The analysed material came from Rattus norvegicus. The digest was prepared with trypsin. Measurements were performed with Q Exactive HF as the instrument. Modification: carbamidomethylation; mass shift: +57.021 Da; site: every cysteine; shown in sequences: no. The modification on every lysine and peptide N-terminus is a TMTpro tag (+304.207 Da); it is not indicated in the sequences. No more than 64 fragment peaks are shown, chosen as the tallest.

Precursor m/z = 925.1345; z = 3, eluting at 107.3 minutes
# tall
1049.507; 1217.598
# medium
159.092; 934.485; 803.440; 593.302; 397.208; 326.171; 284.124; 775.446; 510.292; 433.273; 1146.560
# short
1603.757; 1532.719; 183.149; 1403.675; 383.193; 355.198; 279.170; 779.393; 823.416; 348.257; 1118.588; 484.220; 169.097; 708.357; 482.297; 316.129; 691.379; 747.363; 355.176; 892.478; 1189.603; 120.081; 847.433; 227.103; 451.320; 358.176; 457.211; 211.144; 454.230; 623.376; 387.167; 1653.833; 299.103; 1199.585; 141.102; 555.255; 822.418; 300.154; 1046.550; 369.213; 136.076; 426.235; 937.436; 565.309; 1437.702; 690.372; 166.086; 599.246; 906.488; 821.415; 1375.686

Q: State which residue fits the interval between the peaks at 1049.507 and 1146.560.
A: It works out to 97.053, which fits proline (P) (residue mass 97.053).

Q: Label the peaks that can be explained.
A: y1 (166.086); y2 (279.170); b1 (433.273); b2 (593.302); b4 (803.440); b5 (934.485); b6 (1049.507); b7 (1146.560); b8 (1217.598); b9 (1403.675); b10 (1532.719); b11 (1603.757); b8-18 (1199.585); a2 (565.309); a4 (775.446); a5 (906.488); a8 (1189.603); a9 (1375.686); internal-PA-28 (141.102); internal-PA (169.097); internal-PI-28 (183.149); internal-PI (211.144); internal-PE (227.103); internal-DPA (284.124); internal-IDA (300.154); internal-WE (316.129); internal-PID (326.171); internal-PAW (355.176); internal-PEGV (383.193); internal-AWE (387.167); internal-PIDA (397.208); internal-PIMD (457.211); internal-PAWE (484.220); internal-PIDAI (510.292); internal-PAWEA (555.255); internal-PIDAII (623.376); imm F (120.081); imm W (159.092)

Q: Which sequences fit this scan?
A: QCPIMDPAWEAPEGVPIDAIIF, probability 0.99

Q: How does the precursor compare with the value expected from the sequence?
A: The theoretical value, m/z 925.1349, yields a relative error of -0.4 ppm.

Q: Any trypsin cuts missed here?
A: No site was missed.

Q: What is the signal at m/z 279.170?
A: The peak at m/z 279.170 belongs to y2, i.e. the last 2 residues (IF), charge 1+.